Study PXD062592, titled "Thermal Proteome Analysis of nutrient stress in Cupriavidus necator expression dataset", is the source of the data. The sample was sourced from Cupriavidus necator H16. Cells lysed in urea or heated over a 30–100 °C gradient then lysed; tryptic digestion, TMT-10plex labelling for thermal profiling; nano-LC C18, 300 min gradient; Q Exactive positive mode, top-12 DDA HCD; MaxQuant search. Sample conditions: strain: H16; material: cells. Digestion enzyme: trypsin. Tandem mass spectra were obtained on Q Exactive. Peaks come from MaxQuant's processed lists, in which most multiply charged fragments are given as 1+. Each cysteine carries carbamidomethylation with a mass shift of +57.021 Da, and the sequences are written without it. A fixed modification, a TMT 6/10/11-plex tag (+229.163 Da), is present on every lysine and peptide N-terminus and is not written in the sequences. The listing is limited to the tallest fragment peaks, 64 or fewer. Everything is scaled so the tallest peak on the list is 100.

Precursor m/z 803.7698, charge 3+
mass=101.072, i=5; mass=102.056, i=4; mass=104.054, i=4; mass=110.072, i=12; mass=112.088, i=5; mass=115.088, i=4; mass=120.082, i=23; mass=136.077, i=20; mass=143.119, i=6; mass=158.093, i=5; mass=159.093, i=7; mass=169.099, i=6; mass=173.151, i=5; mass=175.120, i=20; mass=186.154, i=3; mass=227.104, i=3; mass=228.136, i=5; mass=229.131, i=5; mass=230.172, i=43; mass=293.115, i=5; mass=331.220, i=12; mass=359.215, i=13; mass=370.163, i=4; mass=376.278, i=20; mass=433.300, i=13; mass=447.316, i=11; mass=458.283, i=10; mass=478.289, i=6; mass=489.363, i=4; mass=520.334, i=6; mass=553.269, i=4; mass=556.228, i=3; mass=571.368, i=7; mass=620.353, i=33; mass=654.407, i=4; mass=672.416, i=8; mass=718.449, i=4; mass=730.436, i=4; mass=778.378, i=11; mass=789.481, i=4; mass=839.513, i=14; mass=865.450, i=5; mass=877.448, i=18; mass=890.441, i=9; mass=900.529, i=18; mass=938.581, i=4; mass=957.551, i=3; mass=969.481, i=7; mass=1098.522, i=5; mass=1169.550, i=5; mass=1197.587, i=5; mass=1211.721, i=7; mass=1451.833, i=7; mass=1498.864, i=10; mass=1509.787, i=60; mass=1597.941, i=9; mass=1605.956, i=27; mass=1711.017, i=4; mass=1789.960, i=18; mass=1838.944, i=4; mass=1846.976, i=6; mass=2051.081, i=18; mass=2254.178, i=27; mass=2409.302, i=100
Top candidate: EVITIDGVRVEYADGFGLAR (confidence 99%)
Mods: only the fixed ones
Error: -1.1 ppm
Intensity explained: 61%
Bond coverage: 13 of 19
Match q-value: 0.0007
Interpreted peaks: imm E = 102.056, imm R-NH3 = 112.088, imm F = 120.082, imm Y = 136.077, y1-NH3 = 158.093, y1 = 175.120, y2-NH3 = 229.131, whole tag = 230.172, int. EY = 293.115, a1 = 331.220, b1 = 359.215, b2 = 458.283, b3 = 571.368, y6 = 620.353, b4-H2O = 654.407, b4 = 672.416, b6 = 900.529, b7 = 957.551, y9 = 969.481, y10 = 1098.522, y11 = 1197.587, y14 = 1509.787, b14 = 1789.960, y17 = 1838.944, b15 = 1846.976, b17 = 2051.081, prec = 2409.302